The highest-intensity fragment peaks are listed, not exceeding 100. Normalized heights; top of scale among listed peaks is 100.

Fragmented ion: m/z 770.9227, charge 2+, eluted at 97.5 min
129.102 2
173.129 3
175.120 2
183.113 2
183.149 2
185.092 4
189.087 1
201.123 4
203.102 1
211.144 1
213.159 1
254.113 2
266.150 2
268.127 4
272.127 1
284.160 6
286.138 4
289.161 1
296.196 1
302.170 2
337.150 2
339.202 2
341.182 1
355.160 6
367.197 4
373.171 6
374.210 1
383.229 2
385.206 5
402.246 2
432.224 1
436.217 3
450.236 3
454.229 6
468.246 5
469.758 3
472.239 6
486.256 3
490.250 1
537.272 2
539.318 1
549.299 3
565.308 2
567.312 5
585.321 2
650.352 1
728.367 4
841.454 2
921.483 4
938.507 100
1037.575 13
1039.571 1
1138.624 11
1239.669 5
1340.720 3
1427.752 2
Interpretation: ISTTTVPIYYLNR - very high
PTMs: none
Precursor error: +0.7 ppm
Share of listed intensity explained: 72%
Bonds covered: 12 of 12
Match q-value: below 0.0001
From protein: Glycosyltransferase (BATR1942_14760, A0ABM5M178)
Protein positions: 230-242
Precursor neutral mass: 1539.831 Da
Explained peaks: 938.507 [y7], 1037.575 [y8], 1138.624 [y9], 284.160 [b3-H2O], 1239.669 [y10], 385.206 [b4-H2O], 728.367 [y5], 185.092 [TT-H2O internal], 921.483 [y7-NH3], 201.123 [b2], 486.256 [b5-H2O], 469.758 [y7^2+], 173.129 [a2], 1340.720 [y11], 1427.752 [y12], 565.308 [y4], 585.321 [b6-H2O], 175.120 [y1], 183.113 [b2-H2O], 841.454 [y6], 402.246 [y3], 302.170 [b3], 183.149 [PI-CO internal], 537.272 [PIYY internal], 211.144 [PI internal], 203.102 [TT internal], 189.087 [ST internal], 650.352 [PIYYL internal], 289.161 [y2]

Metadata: The specimen is from Bacillus atrophaeus ATCC 9372. Conditions of this sample: strain: ATCC 9372; material: spores; extract: SDS-PAGE single band, trypsin digest. Proteolysis: trypsin. Source instrument: Q Exactive HF.